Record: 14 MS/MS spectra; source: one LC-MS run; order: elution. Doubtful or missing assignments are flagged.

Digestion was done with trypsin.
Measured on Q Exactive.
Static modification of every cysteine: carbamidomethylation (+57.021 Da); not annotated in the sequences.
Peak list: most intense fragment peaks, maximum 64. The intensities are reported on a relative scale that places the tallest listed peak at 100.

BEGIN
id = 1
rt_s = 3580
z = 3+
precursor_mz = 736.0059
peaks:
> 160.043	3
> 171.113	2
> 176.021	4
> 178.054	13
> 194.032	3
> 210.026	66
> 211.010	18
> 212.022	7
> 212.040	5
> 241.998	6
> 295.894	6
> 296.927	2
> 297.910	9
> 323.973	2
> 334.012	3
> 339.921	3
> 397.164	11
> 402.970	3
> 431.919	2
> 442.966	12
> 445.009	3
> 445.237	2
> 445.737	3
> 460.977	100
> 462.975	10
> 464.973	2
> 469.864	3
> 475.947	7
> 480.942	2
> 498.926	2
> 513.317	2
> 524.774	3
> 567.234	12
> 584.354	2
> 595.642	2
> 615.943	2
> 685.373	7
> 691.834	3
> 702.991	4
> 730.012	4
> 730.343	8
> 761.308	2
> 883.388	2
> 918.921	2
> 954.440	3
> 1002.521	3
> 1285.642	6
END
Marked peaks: 513.317 y5 | 584.354 y6 | 1002.521 y10 | 1285.642 y13 | 883.388 y17++ | 918.921 y18++ | 954.440 y19++ | 171.113 b2 | 730.012 parent-H2O+++ | 730.343 parent-NH3+++
Match: VAQAAQADQPDASTETAAVAPR with a calcium ion in place of two protons (+37.947 Da); the site is not settled - 0.40

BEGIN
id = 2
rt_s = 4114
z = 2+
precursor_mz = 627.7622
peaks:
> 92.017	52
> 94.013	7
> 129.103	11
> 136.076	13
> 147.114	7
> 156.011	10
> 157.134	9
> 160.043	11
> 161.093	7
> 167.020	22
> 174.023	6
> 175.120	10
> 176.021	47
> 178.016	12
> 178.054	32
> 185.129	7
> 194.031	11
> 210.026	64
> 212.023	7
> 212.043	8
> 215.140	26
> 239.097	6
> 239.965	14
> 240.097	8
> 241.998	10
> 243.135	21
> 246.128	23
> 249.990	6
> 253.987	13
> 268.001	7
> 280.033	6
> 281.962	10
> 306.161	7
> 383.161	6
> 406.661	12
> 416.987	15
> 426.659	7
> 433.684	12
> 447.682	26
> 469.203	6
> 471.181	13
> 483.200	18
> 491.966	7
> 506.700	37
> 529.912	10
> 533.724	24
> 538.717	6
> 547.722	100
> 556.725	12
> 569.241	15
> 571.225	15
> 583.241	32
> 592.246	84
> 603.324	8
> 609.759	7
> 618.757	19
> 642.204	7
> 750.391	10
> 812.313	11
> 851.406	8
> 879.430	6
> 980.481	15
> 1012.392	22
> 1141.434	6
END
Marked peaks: 161.093 y2 | 642.204 y6 | 812.313 y8 | 1012.392 y10 | 1141.434 y11 | 243.135 b2 | 215.140 a2 | 618.757 parent-H2O++
Match: LEAEAVNEAEAA + a calcium ion in place of two protons (+37.947 Da) (site open) - 0.40

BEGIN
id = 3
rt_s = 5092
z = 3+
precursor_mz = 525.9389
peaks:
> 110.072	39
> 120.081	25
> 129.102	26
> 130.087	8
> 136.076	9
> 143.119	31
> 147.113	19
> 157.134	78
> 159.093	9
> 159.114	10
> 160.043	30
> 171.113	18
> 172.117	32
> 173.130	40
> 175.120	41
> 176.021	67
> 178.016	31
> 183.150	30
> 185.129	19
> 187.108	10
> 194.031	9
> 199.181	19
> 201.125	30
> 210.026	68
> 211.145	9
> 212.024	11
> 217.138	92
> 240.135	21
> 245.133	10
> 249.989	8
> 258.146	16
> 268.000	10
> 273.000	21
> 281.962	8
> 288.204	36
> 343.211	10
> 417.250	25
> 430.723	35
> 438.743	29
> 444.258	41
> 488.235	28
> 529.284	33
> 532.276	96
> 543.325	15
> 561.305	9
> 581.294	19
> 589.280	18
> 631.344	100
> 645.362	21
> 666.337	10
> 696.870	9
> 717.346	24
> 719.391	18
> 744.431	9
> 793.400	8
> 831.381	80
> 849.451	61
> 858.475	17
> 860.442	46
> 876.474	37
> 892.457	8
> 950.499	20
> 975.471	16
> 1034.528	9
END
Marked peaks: 175.120 y1 | 288.204 y2 | 417.250 y3 | 645.362 y5 | 860.442 y7 | 430.723 y7++ | 975.471 y8 | 488.235 y8++ | 129.102 b2++
Match: KKDEVDQSVEELR isolated at M+1 - 0.99
Explained intensity: 15% | Residues whose order the peaks leave open: D3-V5, Q7-S8, V9-E10

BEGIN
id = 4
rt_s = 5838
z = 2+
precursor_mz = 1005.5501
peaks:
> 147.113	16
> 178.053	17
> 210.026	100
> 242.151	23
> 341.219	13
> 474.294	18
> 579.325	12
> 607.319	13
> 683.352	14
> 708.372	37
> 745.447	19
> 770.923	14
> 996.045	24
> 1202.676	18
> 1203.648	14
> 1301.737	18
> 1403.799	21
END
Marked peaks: 147.113 y1 | 474.294 y4 | 745.447 y7 | 1202.676 y11 | 1301.737 y12 | 242.151 b2 | 341.219 b3 | 607.319 b5 | 708.372 b6 | 683.352 b12++ | 579.325 a5 | 996.045 parent-H2O++
Match: IQVEHTVTEQVTGIDIVK isolated at M+1 - 0.99
Explained intensity: 58% | Residues whose order the peaks leave open: I1-Q2, E4-H5, T8-V11, G13-I14, D15-V17

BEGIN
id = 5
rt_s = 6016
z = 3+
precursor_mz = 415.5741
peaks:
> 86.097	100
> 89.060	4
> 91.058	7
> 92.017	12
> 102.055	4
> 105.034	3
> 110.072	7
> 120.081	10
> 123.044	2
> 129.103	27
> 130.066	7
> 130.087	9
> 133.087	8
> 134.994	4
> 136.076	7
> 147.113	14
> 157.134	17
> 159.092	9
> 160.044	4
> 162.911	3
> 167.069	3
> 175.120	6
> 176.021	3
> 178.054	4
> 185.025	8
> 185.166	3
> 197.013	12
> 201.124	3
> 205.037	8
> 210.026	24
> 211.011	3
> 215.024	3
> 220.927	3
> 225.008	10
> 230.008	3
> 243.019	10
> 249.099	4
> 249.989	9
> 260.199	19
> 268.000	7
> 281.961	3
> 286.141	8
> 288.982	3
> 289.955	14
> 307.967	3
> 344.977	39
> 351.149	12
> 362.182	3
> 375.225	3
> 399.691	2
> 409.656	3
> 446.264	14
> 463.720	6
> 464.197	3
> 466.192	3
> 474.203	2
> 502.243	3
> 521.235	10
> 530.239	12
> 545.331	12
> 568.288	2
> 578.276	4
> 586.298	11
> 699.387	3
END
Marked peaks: 147.113 y1 | 260.199 y2 | 375.225 y3 | 446.264 y4 | 545.331 y5 | 586.298 b5 | 699.387 b6 | 129.103 y1-H2O | 130.087 y1-NH3 | 568.288 b5-H2O | 286.141 internal-VAD | 86.097 imm. L/I | 102.055 imm. E | 159.092 imm. W
Match: KAAEWLVADLK isolated at M+1 - 0.99
Explained intensity: 41% | Residues whose order the peaks leave open: K1-W5

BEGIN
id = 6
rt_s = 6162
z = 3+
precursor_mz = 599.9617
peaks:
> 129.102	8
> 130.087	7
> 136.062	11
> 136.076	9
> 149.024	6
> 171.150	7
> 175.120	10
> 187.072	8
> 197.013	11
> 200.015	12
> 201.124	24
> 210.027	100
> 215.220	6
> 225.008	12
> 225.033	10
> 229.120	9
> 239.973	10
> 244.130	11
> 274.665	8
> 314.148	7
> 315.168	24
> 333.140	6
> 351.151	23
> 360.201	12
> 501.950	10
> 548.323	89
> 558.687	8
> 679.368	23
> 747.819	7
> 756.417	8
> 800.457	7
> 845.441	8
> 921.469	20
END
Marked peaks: 175.120 y1 | 548.323 y4 | 274.665 y4++ | 679.368 y5 | 921.469 y8 | 244.130 b3 | 315.168 b4 | 136.076 imm. Y
Match: SGVAIN[+0.9840]GFEGGQMPLYR isolated at M+1 - 0.90
Explained intensity: 36% | Residues whose order the peaks leave open: S1-V3, I5-E9, G10-Q12, P14-Y16

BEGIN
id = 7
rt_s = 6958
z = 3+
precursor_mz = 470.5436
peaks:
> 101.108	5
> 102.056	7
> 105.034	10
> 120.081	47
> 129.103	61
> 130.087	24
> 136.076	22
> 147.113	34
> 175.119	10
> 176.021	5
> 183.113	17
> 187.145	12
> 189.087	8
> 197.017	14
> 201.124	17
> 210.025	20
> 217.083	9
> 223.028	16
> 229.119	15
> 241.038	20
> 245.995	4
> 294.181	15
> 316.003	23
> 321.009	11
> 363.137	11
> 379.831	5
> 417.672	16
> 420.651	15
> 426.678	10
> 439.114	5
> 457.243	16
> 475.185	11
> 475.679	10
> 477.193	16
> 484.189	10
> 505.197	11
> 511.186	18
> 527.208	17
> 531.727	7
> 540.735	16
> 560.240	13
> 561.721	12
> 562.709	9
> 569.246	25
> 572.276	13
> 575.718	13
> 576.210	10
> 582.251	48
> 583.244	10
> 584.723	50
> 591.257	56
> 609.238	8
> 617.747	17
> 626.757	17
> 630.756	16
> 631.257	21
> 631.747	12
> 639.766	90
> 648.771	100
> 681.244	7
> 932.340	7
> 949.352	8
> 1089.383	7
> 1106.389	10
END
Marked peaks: 147.113 y1 | 294.181 y2 | 457.243 y3 | 572.276 y4 | 426.678 y6++ | 484.189 y7++ | 540.735 y8++ | 591.257 y9++ | 648.771 y10++ | 229.119 b2 | 129.103 y1-H2O | 130.087 y1-NH3 | 417.672 y6-H2O++ | 949.352 y7-H2O | 475.185 y7-H2O++ | 475.679 y7-NH3++ | 531.727 y8-H2O++ | 582.251 y9-H2O++ | 639.766 y10-H2O++ | 201.124 a2 | 189.087 internal-DT-CO | 217.083 internal-DT | 101.108 imm. K | 120.081 imm. F | 136.076 imm. Y
Match: IDTLDELDYFK with a calcium ion in place of two protons (+37.947 Da); the site is not settled - 0.90

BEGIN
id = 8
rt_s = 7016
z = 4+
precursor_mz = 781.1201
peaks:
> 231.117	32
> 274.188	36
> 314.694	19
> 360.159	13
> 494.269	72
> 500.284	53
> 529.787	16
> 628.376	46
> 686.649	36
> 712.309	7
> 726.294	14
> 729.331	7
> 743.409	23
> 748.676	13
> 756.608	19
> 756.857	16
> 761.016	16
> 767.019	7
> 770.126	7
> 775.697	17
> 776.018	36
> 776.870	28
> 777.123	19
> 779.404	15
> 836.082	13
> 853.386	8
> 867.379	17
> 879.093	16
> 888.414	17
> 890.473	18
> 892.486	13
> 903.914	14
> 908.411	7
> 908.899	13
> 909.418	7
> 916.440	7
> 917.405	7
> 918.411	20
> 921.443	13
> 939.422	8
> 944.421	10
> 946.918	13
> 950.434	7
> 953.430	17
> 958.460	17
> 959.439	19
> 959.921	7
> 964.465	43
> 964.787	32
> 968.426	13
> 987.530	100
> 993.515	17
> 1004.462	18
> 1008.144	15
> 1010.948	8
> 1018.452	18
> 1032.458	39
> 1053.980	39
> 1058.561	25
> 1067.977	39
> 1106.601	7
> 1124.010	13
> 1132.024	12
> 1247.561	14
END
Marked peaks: 274.188 y2 | 500.284 y4 | 628.376 y5 | 314.694 y5++ | 743.409 y6 | 890.473 y7 | 987.530 y8 | 494.269 y8++ | 1058.561 y9 | 529.787 y9++ | 921.443 y24+++ | 964.465 y25+++ | 1008.144 y26+++ | 231.117 b2 | 360.159 b3 | 776.870 parent-NH3++++ | 777.123 parent-NH3++++ M+1
Match: VMEQEGLNVAYLAYNTTQAPFDKPEVR with a calcium ion in place of two protons (+37.947 Da) (unlocalised) - 0.40

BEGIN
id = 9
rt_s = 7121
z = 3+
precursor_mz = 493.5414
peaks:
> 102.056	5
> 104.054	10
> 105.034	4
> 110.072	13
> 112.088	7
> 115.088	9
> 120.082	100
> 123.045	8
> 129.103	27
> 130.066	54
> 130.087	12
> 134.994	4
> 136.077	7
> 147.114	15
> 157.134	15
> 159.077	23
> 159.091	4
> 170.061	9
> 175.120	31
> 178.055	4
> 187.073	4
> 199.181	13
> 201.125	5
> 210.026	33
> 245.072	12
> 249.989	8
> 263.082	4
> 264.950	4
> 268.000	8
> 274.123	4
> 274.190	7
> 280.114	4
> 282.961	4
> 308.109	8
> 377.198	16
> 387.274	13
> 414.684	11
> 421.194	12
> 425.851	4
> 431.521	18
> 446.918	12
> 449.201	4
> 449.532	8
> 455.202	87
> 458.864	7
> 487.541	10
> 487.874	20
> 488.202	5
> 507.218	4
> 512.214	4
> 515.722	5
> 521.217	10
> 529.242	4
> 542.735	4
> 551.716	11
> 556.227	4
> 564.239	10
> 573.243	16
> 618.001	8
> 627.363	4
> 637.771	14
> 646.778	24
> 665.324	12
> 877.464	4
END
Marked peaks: none
Match: no confident match

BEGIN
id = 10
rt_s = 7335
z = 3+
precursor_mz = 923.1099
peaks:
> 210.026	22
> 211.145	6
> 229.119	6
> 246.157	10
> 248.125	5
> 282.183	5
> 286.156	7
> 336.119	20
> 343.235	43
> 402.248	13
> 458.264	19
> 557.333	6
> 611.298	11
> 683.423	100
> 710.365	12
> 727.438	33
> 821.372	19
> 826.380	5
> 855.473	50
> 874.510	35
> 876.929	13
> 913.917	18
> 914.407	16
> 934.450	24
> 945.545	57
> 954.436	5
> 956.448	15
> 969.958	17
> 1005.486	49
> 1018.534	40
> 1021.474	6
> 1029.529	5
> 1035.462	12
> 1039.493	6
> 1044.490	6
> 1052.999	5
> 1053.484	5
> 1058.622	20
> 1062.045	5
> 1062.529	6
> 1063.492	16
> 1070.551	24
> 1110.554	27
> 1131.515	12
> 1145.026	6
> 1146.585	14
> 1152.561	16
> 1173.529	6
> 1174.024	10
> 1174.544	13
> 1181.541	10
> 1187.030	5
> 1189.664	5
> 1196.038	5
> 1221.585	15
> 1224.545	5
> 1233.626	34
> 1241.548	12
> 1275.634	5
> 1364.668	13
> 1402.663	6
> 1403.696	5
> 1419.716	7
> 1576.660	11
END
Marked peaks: 246.157 y2 | 402.248 y4 | 683.423 y7 | 855.473 y9 | 1018.534 y10 | 1146.585 y11 | 1233.626 y12 | 1364.668 y13 | 821.372 b7 | 934.450 b8 | 1005.486 b9 | 1152.561 b10 | 1402.663 b12 | 1221.585 b11-H2O | 611.298 b11-H2O++ | 229.119 internal-DI | 282.183 internal-PAL | 336.119 internal-YGD
Match: LGEKDYDIAFSYMSQYGDPALGVAR isolated at M+1 - 0.99
Explained intensity: 43% | Residues whose order the peaks leave open: L1-D7, S11-Y12, G17-D18, P19-L21, G22-V23, A24-R25

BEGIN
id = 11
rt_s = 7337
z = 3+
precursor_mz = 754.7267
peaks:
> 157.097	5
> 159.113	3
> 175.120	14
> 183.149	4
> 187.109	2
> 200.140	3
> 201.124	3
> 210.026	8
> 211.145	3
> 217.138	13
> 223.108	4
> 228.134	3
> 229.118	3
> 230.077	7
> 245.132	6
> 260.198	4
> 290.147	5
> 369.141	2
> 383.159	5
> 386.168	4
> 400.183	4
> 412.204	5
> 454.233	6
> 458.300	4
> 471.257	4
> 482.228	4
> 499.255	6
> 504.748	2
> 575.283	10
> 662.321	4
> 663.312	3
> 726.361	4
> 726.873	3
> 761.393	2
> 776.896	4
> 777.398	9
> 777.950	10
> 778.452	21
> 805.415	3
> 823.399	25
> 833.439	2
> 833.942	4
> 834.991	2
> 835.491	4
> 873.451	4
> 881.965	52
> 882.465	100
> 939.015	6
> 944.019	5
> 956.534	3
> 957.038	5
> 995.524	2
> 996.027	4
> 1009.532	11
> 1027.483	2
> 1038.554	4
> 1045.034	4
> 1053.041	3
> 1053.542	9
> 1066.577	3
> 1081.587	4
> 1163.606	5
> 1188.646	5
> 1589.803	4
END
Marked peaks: 175.120 y1 | 290.147 y2 | 575.283 y5 | 726.361 y12++ | 776.896 y13++ | 833.439 y14++ | 881.965 y15++ | 995.524 y17++ | 1053.041 y18++ | 157.097 b2 | 386.168 b4 | 499.255 b5 | 1027.483 y9-NH3 | 873.451 y15-NH3++ | 369.141 b4-NH3 | 482.228 b5-NH3 | 471.257 a5 | 777.398 y13++ M+1 | 833.942 y14++ M+1 | 882.465 y15++ M+1 | 996.027 y17++ M+1 | 1053.542 y18++ M+1
Match: GVDNLPLTFIFTRPDGVEDR isolated at M+1 - 0.99
Explained intensity: 53% | Residues whose order the peaks leave open: G1-V2, F9-D15, G16-E18

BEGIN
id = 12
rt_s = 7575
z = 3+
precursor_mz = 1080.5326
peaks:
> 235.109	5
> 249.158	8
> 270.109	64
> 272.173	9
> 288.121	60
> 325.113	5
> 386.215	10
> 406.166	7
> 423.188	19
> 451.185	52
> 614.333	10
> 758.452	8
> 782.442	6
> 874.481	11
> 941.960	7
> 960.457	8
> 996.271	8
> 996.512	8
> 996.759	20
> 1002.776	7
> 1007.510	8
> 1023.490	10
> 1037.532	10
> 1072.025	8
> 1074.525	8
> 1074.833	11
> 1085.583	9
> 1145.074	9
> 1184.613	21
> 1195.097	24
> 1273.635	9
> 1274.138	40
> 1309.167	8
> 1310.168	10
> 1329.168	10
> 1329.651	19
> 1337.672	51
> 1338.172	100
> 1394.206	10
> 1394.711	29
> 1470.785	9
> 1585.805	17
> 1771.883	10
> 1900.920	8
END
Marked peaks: 272.173 y2 | 386.215 y3 | 614.333 y5 | 874.481 y7 | 1037.532 y8 | 1184.613 y9 | 1470.785 y12 | 1585.805 y13 | 1771.883 y15 | 1145.074 y19++ | 1273.635 y22++ | 1309.167 y23++ | 1337.672 y24++ | 1394.206 y25++ | 288.121 b3 | 451.185 b4 | 941.960 y16-NH3++ | 1072.025 y18-NH3++ | 1329.168 y24-NH3++ | 270.109 b3-H2O | 423.188 a4 | 235.109 internal-AY | 1274.138 y22++ M+1 | 1338.172 y24++ M+1 | 1394.711 y25++ M+1
Match: DTAYIGAGTVEFLQDADTGKFYFIEVNPR isolated at M+2 - 0.80; alternatively DTAYIGAGTVEFLQ[+0.9840]DADTGKFYFIEVNPR isolated at M+1 - 0.15
The 1 Da shift has two readings: isotope or deamidation.

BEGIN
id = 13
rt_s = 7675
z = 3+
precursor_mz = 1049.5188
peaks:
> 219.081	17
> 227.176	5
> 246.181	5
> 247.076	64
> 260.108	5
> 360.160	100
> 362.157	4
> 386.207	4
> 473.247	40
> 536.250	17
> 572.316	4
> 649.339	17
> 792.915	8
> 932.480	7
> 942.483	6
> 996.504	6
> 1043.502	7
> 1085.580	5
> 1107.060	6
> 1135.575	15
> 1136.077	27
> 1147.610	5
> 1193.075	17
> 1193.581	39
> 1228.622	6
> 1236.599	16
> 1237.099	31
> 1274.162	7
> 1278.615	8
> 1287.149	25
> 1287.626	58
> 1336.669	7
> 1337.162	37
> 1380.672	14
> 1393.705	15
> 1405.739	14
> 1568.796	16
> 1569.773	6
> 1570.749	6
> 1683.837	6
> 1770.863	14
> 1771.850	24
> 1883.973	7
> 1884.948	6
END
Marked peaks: 536.250 y5 | 649.339 y6 | 1405.739 y13 | 1568.796 y14 | 1683.837 y15 | 1770.863 y16 | 1883.973 y17 | 942.483 y17++ | 1107.060 y20++ | 1135.575 y21++ | 1193.075 y22++ | 1236.599 y23++ | 1287.149 y24++ | 1336.669 y25++ | 247.076 b2 | 360.160 b3 | 473.247 b4 | 572.316 b5 | 1278.615 y24-NH3++ | 219.081 a2 | 227.176 internal-LL | 1136.077 y21++ M+1 | 1193.581 y22++ M+1 | 1237.099 y23++ M+1 | 1337.162 y25++ M+1
Match: DMLLVTSN[+0.9840]GSELLSDYADTDKLILCGTAK isolated at M+2 - 0.90
Explained intensity: 74% | Residues whose order the peaks leave open: D1-M2, S10-L12, A17-I23, C25-K29

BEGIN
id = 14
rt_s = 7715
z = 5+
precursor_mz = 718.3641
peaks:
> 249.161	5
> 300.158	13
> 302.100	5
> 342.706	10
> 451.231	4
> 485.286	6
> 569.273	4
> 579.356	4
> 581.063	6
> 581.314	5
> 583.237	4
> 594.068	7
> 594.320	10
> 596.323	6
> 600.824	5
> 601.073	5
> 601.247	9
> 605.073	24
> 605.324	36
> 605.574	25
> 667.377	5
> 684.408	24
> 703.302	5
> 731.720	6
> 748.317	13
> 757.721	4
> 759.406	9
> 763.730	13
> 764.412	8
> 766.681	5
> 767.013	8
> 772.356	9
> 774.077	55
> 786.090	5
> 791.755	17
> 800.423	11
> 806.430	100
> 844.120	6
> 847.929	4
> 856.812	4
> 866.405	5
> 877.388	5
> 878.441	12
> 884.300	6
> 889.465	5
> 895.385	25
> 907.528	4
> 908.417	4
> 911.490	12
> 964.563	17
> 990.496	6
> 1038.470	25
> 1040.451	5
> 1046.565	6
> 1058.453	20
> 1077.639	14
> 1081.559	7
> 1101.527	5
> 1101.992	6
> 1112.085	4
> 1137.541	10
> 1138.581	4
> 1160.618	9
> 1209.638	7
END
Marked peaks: 579.356 y5 | 907.528 y9 | 964.563 y10 | 1077.639 y11 | 911.490 y18++ | 1046.565 y21++ | 1112.085 y22++ | 1160.618 y23++ | 774.077 y23+++ | 806.430 y24+++ | 844.120 y25+++ | 300.158 b3 | 601.247 b6 | 748.317 b7 | 895.385 b8 | 1058.453 b9 | 583.237 b6-H2O | 877.388 b8-H2O | 1040.451 b9-H2O | 302.100 internal-GED | 596.323 internal-PPMAAK
Match: LGEDADFFYLPPMAAKPELGNPVLGGGTLFTIAK with a potassium ion in place of a proton (+37.956 Da); the site is not settled - 0.40